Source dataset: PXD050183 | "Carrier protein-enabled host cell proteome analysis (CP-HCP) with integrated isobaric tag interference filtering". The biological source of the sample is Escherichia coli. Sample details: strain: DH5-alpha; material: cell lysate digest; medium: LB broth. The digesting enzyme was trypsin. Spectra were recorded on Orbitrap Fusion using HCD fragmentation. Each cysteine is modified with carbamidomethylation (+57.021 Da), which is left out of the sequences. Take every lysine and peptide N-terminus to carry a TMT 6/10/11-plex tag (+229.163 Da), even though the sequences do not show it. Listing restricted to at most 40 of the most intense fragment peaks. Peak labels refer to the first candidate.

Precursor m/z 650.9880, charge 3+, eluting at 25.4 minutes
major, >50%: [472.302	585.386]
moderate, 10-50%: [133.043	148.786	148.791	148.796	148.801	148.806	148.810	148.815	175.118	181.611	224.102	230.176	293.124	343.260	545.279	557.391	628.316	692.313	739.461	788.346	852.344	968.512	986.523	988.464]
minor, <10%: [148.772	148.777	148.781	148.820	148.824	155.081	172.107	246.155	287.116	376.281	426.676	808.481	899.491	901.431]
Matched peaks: 175.118 y1, 246.155 y2, 545.279 y5, 692.313 y6, 852.344 y7, 426.676 y7++, 343.260 b1, 472.302 b2, 585.386 b3, 739.461 b5, 899.491 b6, 986.523 b7, 628.316 y6-CH4SO, 788.346 y7-CH4SO, 901.431 y8-CH4SO, 988.464 y9-CH4SO, 968.512 b7-H2O, 557.391 a3, 155.081 internal PG, 133.043 immonium C(cam)
Matches:
1) IEIPGCSLCM(ox)GNQAR, confident, 99%
Elemental formula: C76[13C]4H136N23[15N]O26S3 | Calculated mass: 1949.9324 Da | Error: +5.0 ppm | Intensity explained: 61% | Cleavages seen: 11 of 14 | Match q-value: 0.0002 | Source protein: Aconitate hydratase B (acnB, P36683) | Observed mass: 1949.942 Da